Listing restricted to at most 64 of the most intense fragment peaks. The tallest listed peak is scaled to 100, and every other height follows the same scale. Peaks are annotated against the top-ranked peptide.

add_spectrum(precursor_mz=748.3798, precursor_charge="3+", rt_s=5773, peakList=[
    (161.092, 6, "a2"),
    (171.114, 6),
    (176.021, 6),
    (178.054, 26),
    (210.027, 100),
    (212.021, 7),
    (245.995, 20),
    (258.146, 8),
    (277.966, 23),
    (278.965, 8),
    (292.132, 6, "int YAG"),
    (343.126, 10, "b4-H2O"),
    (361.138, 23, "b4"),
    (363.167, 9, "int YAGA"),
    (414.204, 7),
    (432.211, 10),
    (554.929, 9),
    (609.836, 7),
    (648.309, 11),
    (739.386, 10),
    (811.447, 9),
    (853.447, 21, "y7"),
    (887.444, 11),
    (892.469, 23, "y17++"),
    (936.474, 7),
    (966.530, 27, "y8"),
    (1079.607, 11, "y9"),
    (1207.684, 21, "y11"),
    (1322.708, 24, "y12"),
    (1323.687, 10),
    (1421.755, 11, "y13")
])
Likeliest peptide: TSDGVYAGAVDGALLYQESAKK
Reliability: fairly confident
Other possibilities: none in contention
PTMs: none | Molecular formula: C98H155N25O35 | Mass error: +2.6 ppm | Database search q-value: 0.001 | Precursor neutral mass: 2242.118 Da | Stretches of unproven order: T1-G4, Y6-A9, G12-A13, Y16-K22

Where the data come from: Proteins were proteolysed with trypsin. These spectra were measured on Q Exactive.